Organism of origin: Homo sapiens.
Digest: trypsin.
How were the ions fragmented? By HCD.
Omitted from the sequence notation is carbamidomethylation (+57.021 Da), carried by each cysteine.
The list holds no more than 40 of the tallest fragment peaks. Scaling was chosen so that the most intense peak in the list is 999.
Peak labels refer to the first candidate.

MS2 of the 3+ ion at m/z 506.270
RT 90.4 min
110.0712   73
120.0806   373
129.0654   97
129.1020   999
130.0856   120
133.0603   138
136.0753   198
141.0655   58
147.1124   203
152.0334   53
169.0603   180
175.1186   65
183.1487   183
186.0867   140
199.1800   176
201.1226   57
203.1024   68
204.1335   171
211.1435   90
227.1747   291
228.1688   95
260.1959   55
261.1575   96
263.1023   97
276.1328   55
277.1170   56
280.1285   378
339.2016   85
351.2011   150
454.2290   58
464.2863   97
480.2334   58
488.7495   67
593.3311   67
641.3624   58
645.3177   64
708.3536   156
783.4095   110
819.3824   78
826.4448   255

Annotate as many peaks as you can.
147.11: y(1)+; 204.13: y(2)+; 351.20: y(3)+; 464.29: y(4)+; 593.33: y(5)+; 708.35: y(6)+; 645.32: y(11)++; 228.17: b(2)+; 129.10: y(1)-H2O+; 130.09: y(1)-NH3+; 819.38: y(7)-NH3+; 211.14: b(2)-NH3+; 454.23: b(8)-NH3++; 339.20: int(PLQ); 120.08: imm. F

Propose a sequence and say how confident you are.
VKPLQDQN[Deamidated]ELFGK
Reliability: confident

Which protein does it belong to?
Splicing factor 3A subunit 3 (SF3A3, Q12874), residues 200 to 212.

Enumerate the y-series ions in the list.
y1, y2, y3, y4, y5, y6 and y11.

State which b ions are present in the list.
b2.